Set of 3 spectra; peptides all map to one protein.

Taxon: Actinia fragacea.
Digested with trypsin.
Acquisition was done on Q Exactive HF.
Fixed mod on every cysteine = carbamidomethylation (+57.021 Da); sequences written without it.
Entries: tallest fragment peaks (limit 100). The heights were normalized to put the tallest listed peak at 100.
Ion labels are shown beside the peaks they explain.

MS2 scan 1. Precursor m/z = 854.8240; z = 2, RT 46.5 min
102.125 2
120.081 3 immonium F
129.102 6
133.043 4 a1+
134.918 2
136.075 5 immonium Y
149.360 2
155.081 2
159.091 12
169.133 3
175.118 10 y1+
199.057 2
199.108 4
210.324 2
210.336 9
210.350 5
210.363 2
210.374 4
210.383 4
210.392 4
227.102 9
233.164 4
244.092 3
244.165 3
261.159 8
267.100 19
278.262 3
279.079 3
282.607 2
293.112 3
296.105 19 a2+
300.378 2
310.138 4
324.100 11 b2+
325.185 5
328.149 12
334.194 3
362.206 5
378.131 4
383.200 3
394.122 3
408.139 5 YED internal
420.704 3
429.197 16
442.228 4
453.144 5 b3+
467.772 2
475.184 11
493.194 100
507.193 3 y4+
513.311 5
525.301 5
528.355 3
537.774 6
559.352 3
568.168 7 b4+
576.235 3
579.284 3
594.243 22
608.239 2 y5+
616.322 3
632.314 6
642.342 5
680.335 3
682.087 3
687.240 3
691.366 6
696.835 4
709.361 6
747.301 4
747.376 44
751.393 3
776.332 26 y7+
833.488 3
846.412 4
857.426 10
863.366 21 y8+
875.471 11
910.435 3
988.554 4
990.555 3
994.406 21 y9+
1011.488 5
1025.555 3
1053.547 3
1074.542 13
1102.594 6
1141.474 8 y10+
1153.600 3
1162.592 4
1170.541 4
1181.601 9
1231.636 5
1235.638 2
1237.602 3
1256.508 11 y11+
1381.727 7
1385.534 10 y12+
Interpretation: CYEDFMSPATGCDR (99%)

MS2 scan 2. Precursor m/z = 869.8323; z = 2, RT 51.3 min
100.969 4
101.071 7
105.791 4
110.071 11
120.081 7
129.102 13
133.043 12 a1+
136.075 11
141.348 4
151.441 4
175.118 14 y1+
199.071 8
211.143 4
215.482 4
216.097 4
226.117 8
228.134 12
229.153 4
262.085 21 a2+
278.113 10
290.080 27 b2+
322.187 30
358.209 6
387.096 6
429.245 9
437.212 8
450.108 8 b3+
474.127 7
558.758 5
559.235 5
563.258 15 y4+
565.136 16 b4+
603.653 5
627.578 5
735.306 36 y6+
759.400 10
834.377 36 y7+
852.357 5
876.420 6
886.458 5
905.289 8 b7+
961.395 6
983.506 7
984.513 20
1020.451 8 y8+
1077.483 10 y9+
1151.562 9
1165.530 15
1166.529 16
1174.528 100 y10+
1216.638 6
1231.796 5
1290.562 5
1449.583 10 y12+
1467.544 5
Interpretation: CECDPGWVGDLCDR (99%)

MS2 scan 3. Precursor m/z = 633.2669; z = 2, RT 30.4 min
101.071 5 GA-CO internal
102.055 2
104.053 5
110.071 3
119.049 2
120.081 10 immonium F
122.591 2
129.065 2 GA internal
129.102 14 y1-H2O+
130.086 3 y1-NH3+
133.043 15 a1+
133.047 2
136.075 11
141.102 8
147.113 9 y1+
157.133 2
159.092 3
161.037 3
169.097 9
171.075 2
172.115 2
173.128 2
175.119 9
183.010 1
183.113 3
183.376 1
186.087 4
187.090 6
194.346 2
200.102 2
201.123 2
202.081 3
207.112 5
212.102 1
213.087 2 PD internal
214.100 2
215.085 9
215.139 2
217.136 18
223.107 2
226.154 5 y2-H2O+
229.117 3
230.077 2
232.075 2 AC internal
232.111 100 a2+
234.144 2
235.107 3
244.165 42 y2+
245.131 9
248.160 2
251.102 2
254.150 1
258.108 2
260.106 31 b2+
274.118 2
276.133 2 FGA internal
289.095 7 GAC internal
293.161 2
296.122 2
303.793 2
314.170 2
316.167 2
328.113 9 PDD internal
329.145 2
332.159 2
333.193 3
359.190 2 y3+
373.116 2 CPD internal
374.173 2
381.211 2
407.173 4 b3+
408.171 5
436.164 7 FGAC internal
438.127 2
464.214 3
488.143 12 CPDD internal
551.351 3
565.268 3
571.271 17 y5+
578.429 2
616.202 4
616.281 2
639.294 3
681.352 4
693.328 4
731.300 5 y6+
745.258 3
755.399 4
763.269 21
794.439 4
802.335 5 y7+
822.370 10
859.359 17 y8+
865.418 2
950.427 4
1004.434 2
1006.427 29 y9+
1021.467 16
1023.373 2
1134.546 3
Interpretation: CVFGACPDDPK (99%)

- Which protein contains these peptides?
  Neurogenic locus notch homolog protein 1-like (LOC116300379, A0A6P8IF13, Actinia tenebrosa).

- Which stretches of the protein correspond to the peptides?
  CECDPGWVGDLCDR (129-142), CVFGACPDDPK (151-161), CYEDFMSPATGCDR (165-178).

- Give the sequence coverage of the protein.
  That is 39 of 634 residues, so 6%.